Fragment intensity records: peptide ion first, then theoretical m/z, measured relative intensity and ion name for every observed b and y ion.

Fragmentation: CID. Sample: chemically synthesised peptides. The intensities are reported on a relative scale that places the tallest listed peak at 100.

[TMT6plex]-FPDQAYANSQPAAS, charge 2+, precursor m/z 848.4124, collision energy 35
1351.648 : 100% [b10]
345.177 : 39% [y4]
1022.514 : 19% [b7]
951.477 : 17% [b6]
745.348 : 14% [y8]
788.414 : 14% [b5]
1136.557 : 8% [b8]
560.267 : 7% [y6]
377.239 : 6% [b1]
474.291 : 6% [b2]
674.310 : 6% [y7]
1223.589 : 6% [b9]
717.377 : 4% [b4]
1319.586 : 4% [y13]
473.235 : 3% [y5]
908.411 : 3% [y9]
589.318 : 2% [b3]
979.448 : 2% [y10]
1519.738 : 1% [b12]

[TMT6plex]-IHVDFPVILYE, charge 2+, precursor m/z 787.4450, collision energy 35
632.387 : 100% [b9²⁺]
575.845 : 93% [b8²⁺]
713.918 : 35% [b10²⁺]
519.303 : 27% [b7²⁺]
1150.682 : 22% [b8]
841.477 : 16% [b5]
1037.598 : 16% [b7]
1263.766 : 13% [b9]
733.413 : 11% [y6]
311.124 : 7% [y2]
469.768 : 7% [b6²⁺]
694.409 : 7% [b4]
424.208 : 5% [y3]
343.254 : 3% [b1]
537.292 : 3% [y4]
880.482 : 3% [y7]
480.313 : 2% [b2]
579.382 : 2% [b3]
636.360 : 2% [y5]
421.242 : 1% [b5²⁺]
616.322 : 1% [y10²⁺]
1094.577 : 1% [y9]

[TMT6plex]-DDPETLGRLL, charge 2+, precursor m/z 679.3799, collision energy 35
898.536 : 100% [y8]
460.224 : 89% [b2]
613.833 : 34% [b9²⁺]
557.277 : 23% [b3]
345.197 : 11% [b1]
1013.563 : 9% [y9]
672.440 : 7% [y6]
686.319 : 5% [b4]
900.451 : 5% [b6]
571.393 : 3% [y5]
787.367 : 3% [b5]
458.309 : 2% [y4]
957.473 : 2% [b7]
245.186 : 1% [y2]
507.285 : 1% [y9²⁺]

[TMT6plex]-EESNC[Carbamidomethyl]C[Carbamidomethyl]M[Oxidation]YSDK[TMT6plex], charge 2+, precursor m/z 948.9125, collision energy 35
376.276 : 100% [y1]
1521.549 : 60% [b10]
488.255 : 20% [b2]
849.361 : 20% [b5]

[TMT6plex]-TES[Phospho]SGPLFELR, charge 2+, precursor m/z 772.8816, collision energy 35
714.291 : 100% [b4]
918.504 : 36% [y8]
288.203 : 18% [y2]
831.472 : 17% [y7]
1257.560 : 16% [b9]
677.398 : 14% [y5]
460.260 : 12% [b2]
1370.644 : 12% [b10]
543.255 : 11% [y9²⁺]
331.218 : 8% [b1]
564.314 : 8% [y4]
627.259 : 8% [b3]
1085.503 : 8% [y9]
417.246 : 7% [y3]
981.449 : 6% [b7]
1128.518 : 6% [b8]
339.203 : 1% [y5²⁺]
416.240 : 1% [y7²⁺]
1214.545 : 1% [y10]

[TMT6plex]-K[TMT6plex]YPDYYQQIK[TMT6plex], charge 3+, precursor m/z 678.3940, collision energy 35
481.789 : 100% [b4²⁺]
772.911 : 44% [b8²⁺]
708.882 : 39% [b7²⁺]
376.276 : 36% [y1]
1071.604 : 31% [y6]
644.853 : 26% [b6²⁺]
563.321 : 24% [b5²⁺]
489.360 : 23% [y2]
617.418 : 20% [y3]
829.453 : 15% [b9²⁺]
745.477 : 10% [y4]
908.540 : 6% [y5]
587.428 : 5% [b1]
750.491 : 5% [b2]
962.571 : 5% [b4]
294.218 : 4% [b1²⁺]
1125.635 : 3% [b5]
1283.683 : 3% [y8]
1288.698 : 3% [b6]
424.276 : 1% [b3²⁺]

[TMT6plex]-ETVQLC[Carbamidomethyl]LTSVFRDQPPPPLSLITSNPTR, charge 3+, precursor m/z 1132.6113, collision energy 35
1111.600 : 100% [y20²⁺]
889.969 : 40% [b13²⁺]
1101.626 : 37% [y10]
1519.311 : 24% [y27²⁺]
1489.837 : 20% [y14]
1298.681 : 16% [y23²⁺]
1617.896 : 15% [y15]
953.998 : 14% [b14²⁺]
1068.084 : 13% [y19²⁺]
1392.785 : 13% [y13]
1355.223 : 12% [y24²⁺]
1468.787 : 12% [y26²⁺]
1002.525 : 11% [b15²⁺]
1018.550 : 11% [y18²⁺]
1295.732 : 11% [y12]
1611.358 : 11% [b27²⁺]
1073.586 : 10% [b7]
1419.253 : 10% [y25²⁺]
687.387 : 9% [b4]
960.502 : 9% [b6]
1051.051 : 9% [b16²⁺]
988.542 : 8% [y9]
1218.666 : 8% [y22²⁺]
1304.704 : 8% [b21²⁺]
745.422 : 6% [y14²⁺]
800.472 : 6% [b5]
901.510 : 6% [y8]
945.016 : 6% [y17²⁺]
1174.634 : 6% [b8]
559.329 : 5% [b3]
832.456 : 5% [b12²⁺]
1198.679 : 5% [y11]
1248.162 : 5% [b20²⁺]
1906.989 : 5% [b14]
1162.124 : 4% [y21²⁺]
1204.646 : 4% [b19²⁺]
1360.734 : 4% [b10]
1455.286 : 4% [b24²⁺]
1512.307 : 4% [b25²⁺]
1732.923 : 4% [y16]
460.260 : 3% [b2]
648.370 : 3% [y12²⁺]
675.342 : 3% [y6]
788.426 : 3% [y7]
1411.770 : 3% [b23²⁺]
1507.803 : 3% [b11]
359.213 : 2% [b1]
696.896 : 2% [y13²⁺]
809.452 : 2% [y15²⁺]
1261.666 : 2% [b9]
1778.931 : 2% [b13]
1889.024 : 2% [y17]
487.262 : 1% [y4]
574.294 : 1% [y5]
1148.104 : 1% [b18²⁺]
1560.834 : 1% [b26²⁺]

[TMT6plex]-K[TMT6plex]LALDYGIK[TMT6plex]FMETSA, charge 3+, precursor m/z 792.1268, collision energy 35
700.512 : 100% [b2]
500.334 : 63% [b5²⁺]
845.547 : 36% [b9²⁺]
1049.123 : 25% [b12²⁺]
919.081 : 18% [b10²⁺]
984.602 : 18% [b11²⁺]
610.376 : 16% [b7²⁺]
386.278 : 13% [b3²⁺]
1375.713 : 13% [y10]
1042.544 : 12% [y7]
666.918 : 9% [b8²⁺]
1099.647 : 9% [b13²⁺]
581.865 : 8% [b6²⁺]
999.660 : 8% [b5]
442.820 : 6% [b4²⁺]
1212.650 : 6% [y9]
350.760 : 5% [b2²⁺]
771.549 : 4% [b3]
294.218 : 3% [b1²⁺]
587.428 : 3% [b1]
884.633 : 3% [b4]
1155.628 : 3% [y8]
685.286 : 2% [y6]
1162.724 : 2% [b6]
1219.745 : 2% [b7]
1332.829 : 2% [b8]
1490.740 : 2% [y11]
606.828 : 1% [y9²⁺]
1603.824 : 1% [y12]

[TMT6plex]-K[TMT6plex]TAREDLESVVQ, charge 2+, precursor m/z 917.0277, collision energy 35
843.993 : 100% [b11²⁺]
794.459 : 58% [b10²⁺]
744.925 : 31% [b9²⁺]
580.345 : 25% [b6²⁺]
701.409 : 20% [b8²⁺]
1159.684 : 7% [b6]
636.887 : 4% [b7²⁺]
587.428 : 3% [b1]
1246.627 : 3% [y11]
1587.911 : 3% [b10]
1686.979 : 3% [b11]
688.476 : 2% [b2]
1044.657 : 2% [b5]
1401.810 : 2% [b8]
674.372 : 1% [y6]
759.513 : 1% [b3]
1145.580 : 1% [y10]

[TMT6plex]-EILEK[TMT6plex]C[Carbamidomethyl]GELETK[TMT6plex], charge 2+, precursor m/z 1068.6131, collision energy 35
889.510 : 100% [y11²⁺]
1659.903 : 84% [b10]
1417.776 : 69% [b8]
1422.803 : 63% [y8]
477.323 : 60% [y2]
711.905 : 48% [y8²⁺]
719.450 : 41% [y4]
830.455 : 38% [b10²⁺]
714.424 : 36% [b4]
905.514 : 36% [y6]
1664.929 : 34% [y10]
1530.860 : 31% [b9]
1551.845 : 31% [y9]
1760.950 : 28% [b11]
585.381 : 27% [b3]
1778.013 : 25% [y11]
359.213 : 24% [b1]
832.968 : 24% [y10²⁺]
472.297 : 22% [b2]
376.276 : 20% [y1]
1231.712 : 20% [b6]
606.366 : 19% [y3]
880.979 : 16% [b11²⁺]
1288.734 : 13% [b7]
709.392 : 12% [b8²⁺]
1071.681 : 12% [b5]
848.493 : 11% [y5]
776.426 : 10% [y9²⁺]
765.934 : 7% [b9²⁺]
644.870 : 3% [b7²⁺]
616.360 : 1% [b6²⁺]

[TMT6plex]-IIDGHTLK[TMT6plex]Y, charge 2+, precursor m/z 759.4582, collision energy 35
668.921 : 100% [b8²⁺]
571.365 : 19% [b3]
947.551 : 19% [y6]
531.793 : 11% [y7²⁺]
456.338 : 4% [b2]
1175.662 : 4% [y8]
343.254 : 3% [b1]
539.339 : 3% [y2]
1062.578 : 3% [y7]
652.423 : 2% [y3]
628.387 : 1% [b4]
765.446 : 1% [b5]
890.530 : 1% [y5]
979.577 : 1% [b7]

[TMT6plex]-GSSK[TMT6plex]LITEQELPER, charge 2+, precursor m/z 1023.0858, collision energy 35
766.440 : 100% [b10²⁺]
1001.490 : 94% [y8]
1531.873 : 83% [b10]
514.298 : 81% [y4]
771.400 : 74% [y6]
822.982 : 74% [b11²⁺]
1274.772 : 60% [b8]
1644.957 : 55% [b11]
931.598 : 53% [b5]
1044.682 : 51% [b6]
818.514 : 45% [b4]
900.442 : 36% [y7]
1114.574 : 36% [y9]
1871.053 : 36% [b13]
1227.658 : 34% [y10]
401.214 : 28% [y3]
879.994 : 28% [y13²⁺]
936.030 : 28% [b13²⁺]
701.919 : 26% [b9²⁺]
1402.831 : 23% [b9]
1145.729 : 17% [b7]
637.890 : 13% [b8²⁺]
836.478 : 13% [y12²⁺]
643.341 : 11% [y5]
792.962 : 11% [y11²⁺]
871.509 : 9% [b12²⁺]
1584.916 : 9% [y11]
573.368 : 6% [b7²⁺]
1671.948 : 6% [y12]
374.224 : 4% [b2]
1758.980 : 4% [y13]
461.256 : 2% [b3]
1742.010 : 2% [b12]

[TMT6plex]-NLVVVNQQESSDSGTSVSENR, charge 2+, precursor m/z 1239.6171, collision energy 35
936.438 : 100% [y9]
1542.796 : 71% [b12]
1724.732 : 49% [y16]
556.366 : 44% [b3]
655.434 : 43% [b4]
1823.800 : 41% [y17]
754.502 : 36% [b5]
1225.529 : 32% [y12]
1922.869 : 27% [y18]
457.297 : 19% [b2]
868.545 : 13% [b6]
996.604 : 13% [b7]
1253.705 : 12% [b9]
1482.630 : 12% [y14]
1124.662 : 10% [b8]
1068.014 : 9% [y20²⁺]
1354.572 : 8% [y13]
691.337 : 7% [y6]
849.406 : 7% [y8]
1051.465 : 7% [y10]
1138.497 : 7% [y11]
1340.737 : 7% [b10]
1629.828 : 7% [b13]
1787.897 : 7% [b15]
1427.769 : 6% [b11]
1610.689 : 6% [y15]
1973.998 : 6% [b17]
505.237 : 5% [y4]
912.404 : 4% [y17²⁺]
604.305 : 3% [y5]
1874.929 : 3% [b16]
677.789 : 2% [y13²⁺]
792.385 : 1% [y7]
862.870 : 1% [y16²⁺]
961.938 : 1% [y18²⁺]
1686.850 : 1% [b14]

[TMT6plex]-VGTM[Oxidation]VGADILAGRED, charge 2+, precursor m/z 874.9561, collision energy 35
773.415 : 100% [y7]
976.497 : 56% [b8]
808.437 : 44% [b14²⁺]
743.916 : 11% [b13²⁺]
1016.501 : 11% [y10]